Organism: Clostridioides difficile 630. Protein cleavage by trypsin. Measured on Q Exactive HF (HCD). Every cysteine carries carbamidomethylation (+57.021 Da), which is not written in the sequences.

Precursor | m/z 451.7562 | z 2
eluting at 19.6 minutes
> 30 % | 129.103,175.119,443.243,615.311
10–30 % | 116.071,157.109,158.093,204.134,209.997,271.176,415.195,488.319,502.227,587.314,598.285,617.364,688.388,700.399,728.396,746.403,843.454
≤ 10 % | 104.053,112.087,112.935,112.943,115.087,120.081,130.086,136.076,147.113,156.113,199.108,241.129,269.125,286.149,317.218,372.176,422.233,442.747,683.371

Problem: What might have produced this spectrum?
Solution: REESLIR [very strong]

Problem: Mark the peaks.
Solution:
112.087 Imm-R-NH3
157.109 y1-H2O
158.093 y1-NH3
175.119 y1
269.125 b2-NH3
271.176 y2-NH3
286.149 b2
415.195 b3
442.747 precursor-H2O(2+)
443.243 precursor-NH3(2+)
488.319 y4
502.227 b4
587.314 a5
598.285 b5-NH3
615.311 b5
617.364 y5
700.399 a6
728.396 b6
746.403 y6